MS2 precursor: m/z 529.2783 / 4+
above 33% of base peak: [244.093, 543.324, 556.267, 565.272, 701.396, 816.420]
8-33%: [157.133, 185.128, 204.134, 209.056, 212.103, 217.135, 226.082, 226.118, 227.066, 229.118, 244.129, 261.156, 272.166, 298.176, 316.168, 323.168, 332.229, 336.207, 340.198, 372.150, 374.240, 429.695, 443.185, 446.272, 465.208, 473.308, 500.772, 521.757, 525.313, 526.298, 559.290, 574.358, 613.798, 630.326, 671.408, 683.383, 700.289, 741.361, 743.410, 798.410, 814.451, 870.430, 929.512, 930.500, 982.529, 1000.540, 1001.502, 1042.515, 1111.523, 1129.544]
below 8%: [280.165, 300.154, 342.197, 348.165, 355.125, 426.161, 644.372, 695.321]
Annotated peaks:
y2 +GK: 204.134
y3 +K: 332.229
y4 +N: 446.272
y5 +P: 543.324
y5^2+: 272.166
y6 +T: 644.372
y7 +G: 701.396
y8 +D: 816.420
y9 +L: 929.512
y10 +A: 1000.540
y10^2+: 500.772
b2 +DQ: 244.093
b3 +Q: 372.150
b4 +A: 443.185
b5 +I: 556.267
b8 +DKA: 870.430
y5-NH3: 526.298
y7-H2O: 683.383
y7-H2O^2+: 342.197
y8-H2O: 798.410
y10-H2O: 982.529
b2-H2O: 226.082
b2-NH3: 227.066
b3-NH3: 355.125
b4-NH3: 426.161
internal AI-CO: 157.133
internal AI: 185.128
internal PN: 212.103
internal ID: 229.118
internal DK: 244.129
internal AID: 300.154
internal AMI: 316.168
internal PNK: 340.198
Candidates:
1) DQQAIDKAMIALDGTPNKGK (almost certain)
Molecular formula: C89H152N26O31S; Mass error: +0.2 ppm; Intensity explained: 61%; Cleavages seen: 14 of 19; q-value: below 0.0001; Protein's organism: Streptococcus mutans; Precursor neutral mass: 2113.084 Da; Order not fixed by the main ion series: D1-Q2, D6-A8, M9-I10, G19-K20

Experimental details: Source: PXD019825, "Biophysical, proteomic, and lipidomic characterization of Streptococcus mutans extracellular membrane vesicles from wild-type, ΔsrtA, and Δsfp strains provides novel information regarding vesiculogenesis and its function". The sample under study is from Streptococcus mutans serotype C. Sample details: material: cytoplasmic membrane; medium: Terleckyj defined medium; genotype: sfp deletion. For digestion, trypsin was used. Data were collected on Q Exactive HF.